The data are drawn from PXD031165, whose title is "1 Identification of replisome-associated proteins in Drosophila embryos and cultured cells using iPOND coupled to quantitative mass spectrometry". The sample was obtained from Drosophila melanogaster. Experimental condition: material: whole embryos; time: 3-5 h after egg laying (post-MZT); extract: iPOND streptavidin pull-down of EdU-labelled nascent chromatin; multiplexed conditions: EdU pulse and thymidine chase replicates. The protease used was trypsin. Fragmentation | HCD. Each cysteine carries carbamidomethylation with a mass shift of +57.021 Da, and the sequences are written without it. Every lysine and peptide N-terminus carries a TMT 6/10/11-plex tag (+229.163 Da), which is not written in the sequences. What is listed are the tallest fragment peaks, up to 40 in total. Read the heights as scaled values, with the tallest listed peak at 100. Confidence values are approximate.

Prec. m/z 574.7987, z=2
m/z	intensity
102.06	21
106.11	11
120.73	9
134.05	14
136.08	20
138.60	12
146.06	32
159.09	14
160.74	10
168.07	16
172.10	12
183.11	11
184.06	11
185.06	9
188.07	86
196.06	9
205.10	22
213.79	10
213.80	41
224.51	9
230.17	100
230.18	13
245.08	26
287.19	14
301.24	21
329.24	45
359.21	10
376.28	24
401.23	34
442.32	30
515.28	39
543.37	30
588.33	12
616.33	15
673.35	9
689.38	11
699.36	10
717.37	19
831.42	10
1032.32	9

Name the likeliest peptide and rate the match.
GNNTTNLW
Estimated probability: 99%

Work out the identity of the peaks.
230.17 [tag ion], 515.28 [b3], 401.23 [b2], 205.10 [y1], 717.37 [b5], 616.33 [b4], 159.09 [immonium W], 287.19 [b1], 588.33 [a4], 689.38 [a5], 831.42 [b6], 699.36 [b5-H2O]

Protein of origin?
Boundary element associated factor (BEAF-32, Q94513), residues 43 to 50.

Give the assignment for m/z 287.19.
Peak m/z 287.19 -> b1: the first residue (G), charge 1+.

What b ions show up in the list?
b1, b2, b3, b4, b5 and b6.